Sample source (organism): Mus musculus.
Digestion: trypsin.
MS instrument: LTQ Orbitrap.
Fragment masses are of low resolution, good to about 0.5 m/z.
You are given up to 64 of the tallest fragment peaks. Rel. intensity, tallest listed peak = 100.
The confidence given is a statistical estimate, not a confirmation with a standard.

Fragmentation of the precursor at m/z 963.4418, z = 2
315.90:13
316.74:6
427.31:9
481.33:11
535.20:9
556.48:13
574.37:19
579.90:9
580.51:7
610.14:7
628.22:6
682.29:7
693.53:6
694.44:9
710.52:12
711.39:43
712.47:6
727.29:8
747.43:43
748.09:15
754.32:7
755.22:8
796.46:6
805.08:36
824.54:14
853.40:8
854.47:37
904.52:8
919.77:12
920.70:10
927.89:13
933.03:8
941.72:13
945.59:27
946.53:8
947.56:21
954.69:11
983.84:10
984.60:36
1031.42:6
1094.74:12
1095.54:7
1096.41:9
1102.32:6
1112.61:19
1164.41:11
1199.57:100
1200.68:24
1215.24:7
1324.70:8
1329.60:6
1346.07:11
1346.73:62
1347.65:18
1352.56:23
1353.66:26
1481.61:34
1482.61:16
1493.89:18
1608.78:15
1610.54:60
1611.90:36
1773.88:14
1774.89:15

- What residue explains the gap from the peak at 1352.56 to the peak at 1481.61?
  The distance between the peaks is 129.05, which fits the residue mass of glutamate (E), 129.04.

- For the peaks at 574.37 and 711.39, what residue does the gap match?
  Here the gap is 137.02, a match for histidine (H) with its residue mass of 137.06.

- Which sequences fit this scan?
  AFVDFFSQC[Carbamidomethyl]LHEEYK[Label:13C(6)]
Probability correct: 99%

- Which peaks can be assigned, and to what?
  {"y3-H2O": 427.31, "y4": 574.37, "b5": 580.51, "y5-H2O": 693.53, "y5-NH3": 694.44, "y5": 711.39, "y5 iso1": 712.47, "b6": 727.29, "y11^2+": 747.43, "b7-H2O": 796.46, "y12^2+": 805.08, "y6": 824.54, "y13^2+": 854.47, "precursor-H2O^2+": 954.69, "y7": 984.60, "y8": 1112.61, "y9": 1199.57, "y9 iso1": 1200.68, "a11": 1324.70, "y10-NH3": 1329.60, "y10": 1346.73, "y10 iso1": 1347.65, "b11": 1352.56, "b12": 1481.61, "b12 iso1": 1482.61, "y11": 1493.89, "y12": 1608.78, "b14": 1773.88, "b14 iso1": 1774.89}

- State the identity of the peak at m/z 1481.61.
  m/z 1481.61 represents b12, namely the first 12 residues (AFVDFFSQCLHE), charge 1+.

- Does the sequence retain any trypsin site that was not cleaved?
  Missed sites: 0.

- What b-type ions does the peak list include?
  b5, b6, b11, b12 and b14.

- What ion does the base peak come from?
  m/z 1199.57 is identified as y9, representing the last 9 residues (SQCLHEEYK), charge 1+.